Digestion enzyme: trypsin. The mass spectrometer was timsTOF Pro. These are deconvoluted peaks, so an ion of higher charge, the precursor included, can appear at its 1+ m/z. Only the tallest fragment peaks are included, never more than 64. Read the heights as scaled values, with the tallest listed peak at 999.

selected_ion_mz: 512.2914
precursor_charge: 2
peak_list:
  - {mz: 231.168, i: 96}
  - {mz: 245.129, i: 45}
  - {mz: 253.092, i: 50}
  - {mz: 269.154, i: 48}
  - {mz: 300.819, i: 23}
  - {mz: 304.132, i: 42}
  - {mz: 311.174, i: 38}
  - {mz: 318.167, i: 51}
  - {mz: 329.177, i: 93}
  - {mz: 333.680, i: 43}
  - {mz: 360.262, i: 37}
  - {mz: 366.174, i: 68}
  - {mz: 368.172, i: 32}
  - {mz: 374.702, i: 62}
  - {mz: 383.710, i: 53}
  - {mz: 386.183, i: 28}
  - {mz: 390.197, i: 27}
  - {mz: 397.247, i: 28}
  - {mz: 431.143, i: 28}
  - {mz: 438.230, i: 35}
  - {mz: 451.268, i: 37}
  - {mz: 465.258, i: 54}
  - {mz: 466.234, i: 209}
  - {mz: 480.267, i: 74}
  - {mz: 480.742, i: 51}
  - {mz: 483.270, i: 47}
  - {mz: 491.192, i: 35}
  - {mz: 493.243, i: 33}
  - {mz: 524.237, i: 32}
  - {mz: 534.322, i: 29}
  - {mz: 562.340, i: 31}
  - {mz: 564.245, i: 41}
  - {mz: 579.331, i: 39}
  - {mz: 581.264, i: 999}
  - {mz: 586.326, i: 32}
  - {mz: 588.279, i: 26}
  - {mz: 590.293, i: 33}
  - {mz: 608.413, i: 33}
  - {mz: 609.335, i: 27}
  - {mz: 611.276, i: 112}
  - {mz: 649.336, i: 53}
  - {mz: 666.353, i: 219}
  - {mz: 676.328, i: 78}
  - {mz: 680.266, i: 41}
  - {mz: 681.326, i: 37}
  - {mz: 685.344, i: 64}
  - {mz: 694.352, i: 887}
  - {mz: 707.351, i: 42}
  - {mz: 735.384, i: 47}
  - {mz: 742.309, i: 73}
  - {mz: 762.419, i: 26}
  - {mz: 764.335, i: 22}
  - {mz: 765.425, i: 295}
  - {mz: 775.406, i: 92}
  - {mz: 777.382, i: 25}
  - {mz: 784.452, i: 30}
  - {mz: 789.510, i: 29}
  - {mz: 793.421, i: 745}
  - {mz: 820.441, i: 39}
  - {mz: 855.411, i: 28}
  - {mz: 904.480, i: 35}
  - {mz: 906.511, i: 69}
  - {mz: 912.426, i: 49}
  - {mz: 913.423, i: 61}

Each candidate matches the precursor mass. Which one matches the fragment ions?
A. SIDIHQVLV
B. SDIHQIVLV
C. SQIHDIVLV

Best fit: C

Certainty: very high
Labelled peaks:
231.17	y(2)
253.09	internal HD
311.17	b(3)-H2O
329.18	b(3)
366.17	internal IHD
466.23	b(4)
564.25	b(5)-NH3
581.26	b(5)
666.35	a(6)
676.33	b(6)-H2O
694.35	b(6)
765.43	a(7)
775.41	b(7)-H2O
793.42	b(7)
906.51	b(8)